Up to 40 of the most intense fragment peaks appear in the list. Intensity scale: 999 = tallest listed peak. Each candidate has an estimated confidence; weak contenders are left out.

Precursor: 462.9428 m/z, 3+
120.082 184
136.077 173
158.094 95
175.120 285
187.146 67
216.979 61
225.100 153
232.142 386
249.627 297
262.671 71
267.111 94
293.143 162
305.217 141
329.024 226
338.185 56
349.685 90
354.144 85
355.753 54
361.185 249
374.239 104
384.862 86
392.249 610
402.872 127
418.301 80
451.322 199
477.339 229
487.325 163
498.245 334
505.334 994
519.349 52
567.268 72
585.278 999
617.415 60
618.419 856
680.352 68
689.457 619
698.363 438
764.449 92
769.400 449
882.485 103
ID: [+304.2071]-SILALSHEGR
Reliability: 0.99
Modified residues: a TMTpro tag on the N-terminus; Precursor mass error: +8.2 ppm; Matched intensity: 83%; Cleavages seen: 9 of 9; Measured neutral mass: 1385.807 Da
Peak labels: 175.12 = y1, 232.14 = y2, 361.19 = y3, 498.25 = y4, 249.63 = y4 2+, 585.28 = y5, 293.14 = y5 2+, 698.36 = y6, 349.69 = y6 2+, 769.40 = y7, 882.49 = y8, 392.25 = b1, 505.33 = b2, 618.42 = b3, 689.46 = b4, 158.09 = y1-NH3, 567.27 = y5-H2O, 680.35 = y6-H2O, 487.33 = b2-H2O, 477.34 = a2, 225.10 = internal SH, 267.11 = internal HE, 338.19 = internal LSH, 354.14 = internal SHE, 305.22 = tag ion

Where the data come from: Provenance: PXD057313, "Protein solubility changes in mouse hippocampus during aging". The biological material was derived from Mus musculus. Recorded for this sample: run type: fraction series; material: hippocampus; fraction: 6. Proteins were proteolysed with trypsin. Instrument: Orbitrap Exploris 480; fragmentation: HCD.